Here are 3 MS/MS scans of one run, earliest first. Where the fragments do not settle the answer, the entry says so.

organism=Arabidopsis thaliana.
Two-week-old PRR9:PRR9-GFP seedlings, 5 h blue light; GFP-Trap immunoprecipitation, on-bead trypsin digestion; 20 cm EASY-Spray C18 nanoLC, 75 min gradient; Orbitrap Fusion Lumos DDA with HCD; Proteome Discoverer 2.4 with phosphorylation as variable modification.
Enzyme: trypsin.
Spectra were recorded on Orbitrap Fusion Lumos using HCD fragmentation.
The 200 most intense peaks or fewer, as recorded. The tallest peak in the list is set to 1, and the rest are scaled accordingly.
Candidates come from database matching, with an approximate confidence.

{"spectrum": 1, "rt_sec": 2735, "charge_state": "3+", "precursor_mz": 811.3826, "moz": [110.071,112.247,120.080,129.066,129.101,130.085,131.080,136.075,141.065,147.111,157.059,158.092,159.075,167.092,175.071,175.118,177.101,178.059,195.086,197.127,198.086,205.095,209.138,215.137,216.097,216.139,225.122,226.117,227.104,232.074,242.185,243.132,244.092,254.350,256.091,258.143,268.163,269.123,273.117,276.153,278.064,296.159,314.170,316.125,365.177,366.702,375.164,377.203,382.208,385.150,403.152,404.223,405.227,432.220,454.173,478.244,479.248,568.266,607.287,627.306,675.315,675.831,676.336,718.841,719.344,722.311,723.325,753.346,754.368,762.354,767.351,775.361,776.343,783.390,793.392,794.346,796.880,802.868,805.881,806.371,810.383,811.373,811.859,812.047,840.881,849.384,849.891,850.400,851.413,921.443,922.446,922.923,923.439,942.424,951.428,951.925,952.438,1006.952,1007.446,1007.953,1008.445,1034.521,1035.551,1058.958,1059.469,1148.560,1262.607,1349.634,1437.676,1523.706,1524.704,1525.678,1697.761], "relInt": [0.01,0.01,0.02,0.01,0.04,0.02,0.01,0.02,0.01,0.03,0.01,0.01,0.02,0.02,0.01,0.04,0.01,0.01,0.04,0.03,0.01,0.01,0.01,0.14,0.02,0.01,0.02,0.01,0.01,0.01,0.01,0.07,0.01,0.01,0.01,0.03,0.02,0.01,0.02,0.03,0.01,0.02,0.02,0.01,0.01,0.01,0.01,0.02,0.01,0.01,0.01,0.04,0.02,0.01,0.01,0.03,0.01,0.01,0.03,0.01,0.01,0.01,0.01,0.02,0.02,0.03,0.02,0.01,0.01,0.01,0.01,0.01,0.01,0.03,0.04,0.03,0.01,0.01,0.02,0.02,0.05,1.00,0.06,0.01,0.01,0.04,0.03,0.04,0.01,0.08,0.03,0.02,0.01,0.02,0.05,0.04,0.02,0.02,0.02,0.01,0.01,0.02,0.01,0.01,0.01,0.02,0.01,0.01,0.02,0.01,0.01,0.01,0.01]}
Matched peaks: 147.111: y1 +K; 276.153: y2 +E; 377.203: y3 +T; 478.244: y4 +T; 607.287: y5 +E; 722.311: y6 +D; 850.400: y7 +K; 921.443: y8 +A; 1034.521: y9 +I; 1148.560: y10 +N; 1262.607: y11 +N; 1349.634: y12 +S; 675.315: y12^2+; 718.841: y13^2+ +S; 1523.706: y14 +S; 762.354: y14^2+; 805.881: y15^2+ +S; 1697.761: y16 +S; 849.384: y16^2+; 922.923: y17^2+ +F; 951.428: y18^2+ +G; 1058.958: y20^2+ +SQ; 243.132: b2 +EL; 314.170: b3 +A; 129.101: y1-H2O; 130.085: y1-NH3; 258.143: y2-H2O; 753.346: y14-H2O^2+; 840.881: y16-NH3^2+; 942.424: y18-H2O^2+; 1006.952: y19-NH3^2+; 225.122: b2-H2O; 296.159: b3-H2O; 568.266: b6-H2O; 215.137: a2; 131.080: internal-AS-CO; 141.065: internal-AS-H2O; 157.059: internal-SS-H2O; 159.075: internal-AS; 175.071: internal-SS; 177.101: internal-GF-CO; 198.086: internal-SQ-H2O; 205.095: internal-GF; 216.097: internal-SQ; 273.117: internal-SQG; 403.152: internal-SSNN; 120.080: immonium F; 216.139: a2 13C; 479.248: y4 13C; 719.344: y13^2+ 13C; 849.891: y16^2+ 13C; 922.446: y8 13C; 951.925: y18^2+ 13C; 1007.446: y19-NH3^2+ 13C; 1007.953: y19-NH3^2+ 13C2; 1059.469: y20^2+ 13C; 1524.704: y14 13C
Top candidate: ELASQGFSSSSSNNIAKDETTEK picked at isotope +2
How sure: 99%
Other contenders: n/a
Elemental formula: C99H160N28O43 | Theoretical neutral mass: 2429.1194 Da | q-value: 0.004

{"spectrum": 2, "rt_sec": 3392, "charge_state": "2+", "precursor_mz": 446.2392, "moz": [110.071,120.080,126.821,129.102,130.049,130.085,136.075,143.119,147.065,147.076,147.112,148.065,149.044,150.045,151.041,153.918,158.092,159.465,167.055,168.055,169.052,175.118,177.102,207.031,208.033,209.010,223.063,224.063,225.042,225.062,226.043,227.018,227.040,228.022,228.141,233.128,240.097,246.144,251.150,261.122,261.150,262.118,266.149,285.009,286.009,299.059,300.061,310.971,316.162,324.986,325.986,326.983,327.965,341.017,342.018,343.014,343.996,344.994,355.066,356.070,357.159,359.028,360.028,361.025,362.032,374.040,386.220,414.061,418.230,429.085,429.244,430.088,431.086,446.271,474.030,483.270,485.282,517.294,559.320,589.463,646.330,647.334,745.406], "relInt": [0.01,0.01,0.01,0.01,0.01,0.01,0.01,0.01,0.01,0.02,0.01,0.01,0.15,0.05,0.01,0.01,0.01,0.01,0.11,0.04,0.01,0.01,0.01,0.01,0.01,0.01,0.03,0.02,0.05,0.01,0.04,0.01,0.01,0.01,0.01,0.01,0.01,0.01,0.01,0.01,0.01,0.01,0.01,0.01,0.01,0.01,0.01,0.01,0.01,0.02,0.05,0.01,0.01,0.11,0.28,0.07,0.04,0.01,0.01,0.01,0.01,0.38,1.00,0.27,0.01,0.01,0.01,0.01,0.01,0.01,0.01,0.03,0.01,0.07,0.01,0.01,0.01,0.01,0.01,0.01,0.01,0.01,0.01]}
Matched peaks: none
Top candidate: no reliable match

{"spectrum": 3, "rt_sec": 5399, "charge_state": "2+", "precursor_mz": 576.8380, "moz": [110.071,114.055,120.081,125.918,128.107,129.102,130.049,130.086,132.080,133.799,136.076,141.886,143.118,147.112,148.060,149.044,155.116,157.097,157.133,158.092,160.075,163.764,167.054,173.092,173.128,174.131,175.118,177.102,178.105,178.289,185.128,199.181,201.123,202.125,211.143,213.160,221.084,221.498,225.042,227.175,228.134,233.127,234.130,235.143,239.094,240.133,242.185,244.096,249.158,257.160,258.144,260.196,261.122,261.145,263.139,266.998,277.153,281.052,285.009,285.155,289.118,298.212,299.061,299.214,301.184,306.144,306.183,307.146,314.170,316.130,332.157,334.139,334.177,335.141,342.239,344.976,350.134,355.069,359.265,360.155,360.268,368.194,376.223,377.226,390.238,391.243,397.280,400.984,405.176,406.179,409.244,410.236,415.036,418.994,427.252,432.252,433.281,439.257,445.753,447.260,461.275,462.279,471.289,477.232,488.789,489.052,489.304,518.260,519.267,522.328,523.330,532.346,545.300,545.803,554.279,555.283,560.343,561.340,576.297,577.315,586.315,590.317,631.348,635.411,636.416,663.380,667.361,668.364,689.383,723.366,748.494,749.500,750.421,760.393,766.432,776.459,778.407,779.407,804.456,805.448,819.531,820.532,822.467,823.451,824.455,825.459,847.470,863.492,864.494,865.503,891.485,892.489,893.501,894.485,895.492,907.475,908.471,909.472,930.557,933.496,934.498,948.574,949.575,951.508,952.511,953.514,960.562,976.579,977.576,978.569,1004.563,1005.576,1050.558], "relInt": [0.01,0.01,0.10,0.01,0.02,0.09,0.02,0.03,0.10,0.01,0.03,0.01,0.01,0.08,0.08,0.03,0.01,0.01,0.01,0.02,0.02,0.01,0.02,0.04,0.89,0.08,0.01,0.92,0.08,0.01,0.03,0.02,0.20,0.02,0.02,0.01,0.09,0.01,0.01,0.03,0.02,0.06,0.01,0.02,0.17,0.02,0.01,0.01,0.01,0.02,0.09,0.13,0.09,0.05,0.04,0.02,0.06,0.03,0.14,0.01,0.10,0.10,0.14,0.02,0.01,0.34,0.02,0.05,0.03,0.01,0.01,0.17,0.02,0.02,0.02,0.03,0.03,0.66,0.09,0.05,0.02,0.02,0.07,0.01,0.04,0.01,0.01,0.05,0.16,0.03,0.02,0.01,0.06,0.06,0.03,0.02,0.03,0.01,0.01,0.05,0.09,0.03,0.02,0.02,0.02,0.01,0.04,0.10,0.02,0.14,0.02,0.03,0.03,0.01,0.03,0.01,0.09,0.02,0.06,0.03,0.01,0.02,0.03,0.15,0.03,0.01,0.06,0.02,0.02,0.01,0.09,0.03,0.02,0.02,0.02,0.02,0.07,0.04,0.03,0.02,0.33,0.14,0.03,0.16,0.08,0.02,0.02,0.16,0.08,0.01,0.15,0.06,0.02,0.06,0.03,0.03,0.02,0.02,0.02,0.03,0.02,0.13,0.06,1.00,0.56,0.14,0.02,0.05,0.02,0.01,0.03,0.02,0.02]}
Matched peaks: 147.112: y1 +K; 260.196: y2 +L; 359.265: y3 +V; 522.328: y4 +Y; 635.411: y5 +I; 748.494: y6 +I; 819.531: y7 +A; 948.574: y8 +E; 334.139: b2 +(cam)-FE; 405.176: b3 +A; 518.260: b4 +I; 631.348: b5 +I; 129.102: y1-H2O; 130.086: y1-NH3; 242.185: y2-H2O; 342.239: y3-NH3; 930.557: y8-H2O; 316.130: b2-H2O; 177.102: a1; 306.144: a2; 298.212: internal-AII; 314.170: internal-EAI; 376.223: internal-IYV; 390.238: internal-IIY; 427.252: internal-EAII; 461.275: internal-AIIY; 489.304: internal-IIYV; 120.081: immonium F; 136.076: immonium Y; 178.105: a1 13C; 299.214: internal-AII 13C; 307.146: a2 13C; 335.141: b2 13C; 360.268: y3 13C; 377.226: internal-IYV 13C; 391.243: internal-IIY 13C; 406.179: b3 13C; 462.279: internal-AIIY 13C; 519.267: b4 13C; 523.330: y4 13C; 636.416: y5 13C; 749.500: y6 13C; 820.532: y7 13C; 949.575: y8 13C
Top candidate: (cam)-FEAIIYVLK
How sure: 90%
Other contenders: n/a
Elemental formula: C57H89N11O14 | Theoretical neutral mass: 1151.6590 Da | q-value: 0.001